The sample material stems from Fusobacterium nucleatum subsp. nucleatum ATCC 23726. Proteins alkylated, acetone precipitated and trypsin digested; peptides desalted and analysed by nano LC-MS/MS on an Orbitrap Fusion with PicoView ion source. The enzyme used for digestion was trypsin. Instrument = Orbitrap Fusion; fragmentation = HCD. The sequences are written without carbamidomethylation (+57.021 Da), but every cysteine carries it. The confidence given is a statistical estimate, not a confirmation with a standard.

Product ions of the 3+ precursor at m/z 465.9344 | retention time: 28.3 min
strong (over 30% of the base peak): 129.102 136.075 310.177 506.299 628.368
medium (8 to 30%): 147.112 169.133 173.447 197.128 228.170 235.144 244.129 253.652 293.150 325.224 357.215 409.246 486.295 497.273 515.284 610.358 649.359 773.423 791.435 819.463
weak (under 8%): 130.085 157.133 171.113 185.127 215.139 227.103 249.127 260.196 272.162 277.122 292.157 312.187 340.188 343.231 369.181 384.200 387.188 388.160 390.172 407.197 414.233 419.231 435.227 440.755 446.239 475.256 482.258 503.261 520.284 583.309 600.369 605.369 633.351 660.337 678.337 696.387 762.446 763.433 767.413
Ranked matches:
  KDIGTLYVPVKY [high]
Modified residues: none
Calculated mass: 1394.7810 Da
Error: +0.3 ppm
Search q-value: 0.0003
Protein match: Phosphoribosylamine--glycine ligase (purD, Q8REV7)
Location: 415-426
Organism: Fusobacterium nucleatum
Fragment ions:
m/z 136.075: imm. Y
m/z 169.133: VP-CO internal
m/z 197.128: VP internal
m/z 215.139: TL internal
m/z 227.103: b2-NH3
m/z 228.170: VK internal
m/z 244.129: b2
m/z 253.652: y4++
m/z 272.162: IGT internal
m/z 293.150: y2-NH3
m/z 310.177: y2
m/z 325.224: PVK internal
m/z 340.188: b3-NH3
m/z 357.215: b3
m/z 387.188: DIGT internal
m/z 409.246: y3
m/z 414.233: b4
m/z 435.227: GTLY internal
m/z 497.273: b5-H2O
m/z 506.299: y4
m/z 515.284: b5
m/z 600.369: a6
m/z 605.369: y5
m/z 610.358: b6-H2O
m/z 628.368: b6
m/z 763.433: a7
m/z 773.423: b7-H2O
m/z 791.435: b7
Looks chimeric with: IGIYPEIK [z=2] - y1 147.112, b2 171.113, y2 260.196, y4 486.295, y5 649.359, y6 762.446, y7 819.463